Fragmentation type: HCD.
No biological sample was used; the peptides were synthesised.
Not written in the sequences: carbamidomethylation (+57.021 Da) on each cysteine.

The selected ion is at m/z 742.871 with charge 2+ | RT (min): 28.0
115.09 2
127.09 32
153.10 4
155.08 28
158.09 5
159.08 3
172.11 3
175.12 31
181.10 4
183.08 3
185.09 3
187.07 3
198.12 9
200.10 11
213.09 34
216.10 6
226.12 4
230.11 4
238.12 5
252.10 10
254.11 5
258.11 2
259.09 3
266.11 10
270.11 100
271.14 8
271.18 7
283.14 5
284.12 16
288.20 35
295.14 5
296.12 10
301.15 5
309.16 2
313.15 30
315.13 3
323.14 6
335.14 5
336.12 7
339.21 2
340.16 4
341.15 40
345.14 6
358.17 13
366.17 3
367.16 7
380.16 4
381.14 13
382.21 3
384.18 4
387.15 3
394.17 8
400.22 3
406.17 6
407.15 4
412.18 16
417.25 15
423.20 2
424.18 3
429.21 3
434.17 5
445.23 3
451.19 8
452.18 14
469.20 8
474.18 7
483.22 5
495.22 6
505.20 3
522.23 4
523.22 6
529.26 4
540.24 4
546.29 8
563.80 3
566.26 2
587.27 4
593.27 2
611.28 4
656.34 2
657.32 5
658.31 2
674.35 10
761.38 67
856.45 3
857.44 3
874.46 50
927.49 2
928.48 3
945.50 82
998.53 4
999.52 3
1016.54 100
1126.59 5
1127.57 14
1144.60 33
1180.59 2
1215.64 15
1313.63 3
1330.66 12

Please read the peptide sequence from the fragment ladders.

For the precursor at m/z 742.871 in charge state 2+, the neutral mass is 1483.727 Da.

From a start of water plus a proton (19.018), the y ions read from the C-terminal end:
y1 175.12: +156.10 = R
y2 288.20: +113.08 = L/I
y3 417.25: +129.05 = E
y4 546.29: +129.04 = E
y5 674.35: +128.06 = Q
y6 761.38: +87.03 = S
y7 874.46: +113.08 = L/I
y8 945.50: +71.04 = A
y9 1016.54: +71.04 = A
y10 1144.60: +128.06 = Q
y11 1215.64: +71.04 = A
y12 1330.66: +115.02 = D
From the final y ion to the whole peptide (MH+): 154.07 = maybe G + P; order not shown

The b-ion series, read from the N-terminus, with a start of 1.007 (one proton):
b2 155.08: +154.07 = maybe G + P; order not shown
b3 270.11: +115.03 = D
b4 341.15: +71.04 = A
b5 469.20: +128.05 = Q
b6 540.24: +71.04 = A
b7 611.28: +71.04 = A

What the steps support is (154.07 Da)DAQAALSQEELR; they leave the rest open. Read L as L or I.

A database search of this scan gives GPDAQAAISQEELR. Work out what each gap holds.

154.07 = GP (calculated 154.074)
The peptide's calculated mass is 1483.727 Da.

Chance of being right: 0.99
Peak assignments:
y9	1016.54
b3	270.11
y8	945.50
y6	761.38
y7	874.46
b4	341.15
y2	288.20
int(PD)	213.09
y10	1144.60
a2	127.09
y1	175.12
a4	313.15
b2	155.08
int(PDAQ)	412.18
int(PDA)	284.12
y11	1215.64
y3	417.25
y10-NH3	1127.57
b5-NH3	452.18
y12	1330.66
int(AQ)	200.10
b3-H2O	252.10
y5	674.35
b5	469.20
int(AQA)	271.14
y4	546.29
b5-H2O	451.19
y2-NH3	271.18
int(SQEE)	474.18
b6-NH3	523.22
int(SQE)	345.14
int(SQ)	216.10
b4-H2O	323.14
y10-H2O	1126.59
y1-NH3	158.09
y5-NH3	657.32
int(PDAQA)	483.22
b6	540.24
int(QE-CO)	230.11
y4-NH3	529.26
b7	611.28
b6-H2O	522.23
y9-H2O	998.53
y9-NH3	999.52
int(PD-CO)	185.09
y8-NH3	928.48
y12-NH3	1313.63
int(EE)	259.09
int(QEE)	387.15
int(DA)	187.07
y7-NH3	857.44
y3-NH3	400.22
y7-H2O	856.45
y10-H2O^2	563.80
int(DAQ)	315.13
int(DA-CO)	159.08
int(AQ-CO)	172.11
y8-H2O	927.49
y5-H2O	656.34
b7-H2O	593.27
int(QE)	258.11